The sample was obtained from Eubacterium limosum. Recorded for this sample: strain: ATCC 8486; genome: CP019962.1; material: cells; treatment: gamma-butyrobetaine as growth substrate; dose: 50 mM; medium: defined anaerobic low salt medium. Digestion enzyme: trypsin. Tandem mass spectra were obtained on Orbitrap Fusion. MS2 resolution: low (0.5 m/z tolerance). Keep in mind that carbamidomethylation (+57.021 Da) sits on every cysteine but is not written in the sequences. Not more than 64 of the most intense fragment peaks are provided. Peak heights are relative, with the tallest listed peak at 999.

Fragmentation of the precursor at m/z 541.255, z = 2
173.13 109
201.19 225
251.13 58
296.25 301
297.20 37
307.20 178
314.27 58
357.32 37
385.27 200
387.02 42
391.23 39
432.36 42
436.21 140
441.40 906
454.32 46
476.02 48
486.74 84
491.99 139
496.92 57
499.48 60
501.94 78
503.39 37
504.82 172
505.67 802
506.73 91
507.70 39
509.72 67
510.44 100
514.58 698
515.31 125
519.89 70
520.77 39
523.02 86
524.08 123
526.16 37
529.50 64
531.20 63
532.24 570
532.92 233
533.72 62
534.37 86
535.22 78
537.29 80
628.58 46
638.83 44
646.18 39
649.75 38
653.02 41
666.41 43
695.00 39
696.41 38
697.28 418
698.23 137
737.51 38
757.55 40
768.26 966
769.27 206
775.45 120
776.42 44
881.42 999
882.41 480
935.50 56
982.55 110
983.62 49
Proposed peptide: VTLACTECK
Confidence: confident
Elemental formula: C43H76N12O16S2
Calculated mass: 1080.4944 Da
Backbone bonds with an ion: 8 of 8
Source protein: Large ribosomal subunit protein bL33 (rpmG, A0AAC9QTU7)
Protein positions: 5-13
Organism: Eubacterium limosum
Peak annotations: 173.13 (a2), 201.19 (b2), 296.25 (b3-H2O), 307.20 (y2), 314.27 (b3), 357.32 (a4), 385.27 (b4), 436.21 (y3), 441.40 (y7^2), 491.99 (y8^2), 532.24 (p-H2O^2), 537.29 (y4), 697.28 (y5), 698.23 (y5 isotope), 768.26 (y6), 769.27 (y6 isotope), 775.45 (b7), 776.42 (b7 isotope), 881.42 (y7), 882.41 (y7 isotope), 935.50 (b8), 982.55 (y8), 983.62 (y8 isotope)